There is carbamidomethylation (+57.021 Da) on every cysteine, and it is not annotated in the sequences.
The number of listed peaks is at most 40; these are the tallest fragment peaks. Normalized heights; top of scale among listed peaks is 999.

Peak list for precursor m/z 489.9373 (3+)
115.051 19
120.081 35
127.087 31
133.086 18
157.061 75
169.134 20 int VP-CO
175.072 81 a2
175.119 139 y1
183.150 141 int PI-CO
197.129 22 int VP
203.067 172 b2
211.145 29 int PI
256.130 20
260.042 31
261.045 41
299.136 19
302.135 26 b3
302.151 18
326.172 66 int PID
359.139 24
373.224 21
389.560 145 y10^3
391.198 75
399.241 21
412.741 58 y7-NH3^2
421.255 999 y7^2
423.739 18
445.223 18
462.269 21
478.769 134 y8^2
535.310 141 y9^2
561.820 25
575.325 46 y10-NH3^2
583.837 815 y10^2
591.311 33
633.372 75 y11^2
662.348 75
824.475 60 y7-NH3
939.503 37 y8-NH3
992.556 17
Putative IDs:
* SDVPIDPNRVTVR (confidence 0.99)
PTMs: none
Formula: C62H106N20O21
Calculated mass: 1466.7841 Da
Mass error: +4.0 ppm
Intensity explained: 83%
Bonds covered: 6 of 12
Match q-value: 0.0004
Protein: Arginine biosynthesis bifunctional protein ArgJ (argJ, A0A0S4KVR0)
Location: 342-354
Species: Candidatus Nitrospira
Observed mass: 1466.790 Da
Order not fixed by the main ion series: S1-D2, P7-V12

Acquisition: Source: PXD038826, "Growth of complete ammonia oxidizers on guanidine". Derived from Candidatus Nitrospira inopinata. Protease for the digest: trypsin. How were the spectra acquired? On Q Exactive HF, using HCD.